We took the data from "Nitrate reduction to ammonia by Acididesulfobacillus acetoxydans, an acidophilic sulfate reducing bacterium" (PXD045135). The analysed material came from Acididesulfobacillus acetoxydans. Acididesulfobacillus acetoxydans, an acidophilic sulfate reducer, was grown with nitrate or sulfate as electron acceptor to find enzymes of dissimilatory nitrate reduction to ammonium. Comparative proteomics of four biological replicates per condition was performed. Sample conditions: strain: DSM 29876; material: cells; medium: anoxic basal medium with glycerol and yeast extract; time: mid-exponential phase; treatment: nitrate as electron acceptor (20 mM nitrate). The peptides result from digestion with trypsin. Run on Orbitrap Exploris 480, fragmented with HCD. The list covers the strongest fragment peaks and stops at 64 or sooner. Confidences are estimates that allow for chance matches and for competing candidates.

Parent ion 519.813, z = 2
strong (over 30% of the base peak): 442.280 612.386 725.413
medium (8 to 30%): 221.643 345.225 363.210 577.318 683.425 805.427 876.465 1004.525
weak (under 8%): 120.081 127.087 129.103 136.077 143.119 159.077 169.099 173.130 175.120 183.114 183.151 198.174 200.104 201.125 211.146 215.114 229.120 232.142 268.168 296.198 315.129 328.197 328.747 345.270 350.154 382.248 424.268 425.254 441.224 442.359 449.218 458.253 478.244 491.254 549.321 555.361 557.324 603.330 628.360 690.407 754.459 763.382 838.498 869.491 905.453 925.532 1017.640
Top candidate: LSLPAVPWR
Conf.: confident
Other candidates: none in contention
Mods: none; Monoisotopic mass: 1037.6022 Da; Bond coverage: 7 of 8; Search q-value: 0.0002; Source protein: Molybdopterin oxidoreductase (DEACI_1719, A0A8S0Y3Z7); Protein's organism: Acididesulfobacillus acetoxydans; Order not shown by the fragments: P7-W8
Assignments:
a2 173.130
y1 175.120
b2-H2O 183.114
b2 201.125
b3-H2O 296.198
y6 2+ 363.210
y3-NH3 441.224
y3 458.253
y4 557.324
y5 628.360
y6 725.413
y7 838.498
y8 925.532
Further peaks fit a co-eluting peptide: KWYVIDAAGLPLGR [z=3] - y2 232.142, y3 345.225, y4 442.280, b3 478.244, y5 555.361, b4 577.318, y6 612.386, y7 683.425, y8 754.459, b6 805.427, y9 869.491, b7 876.465, b9 1004.525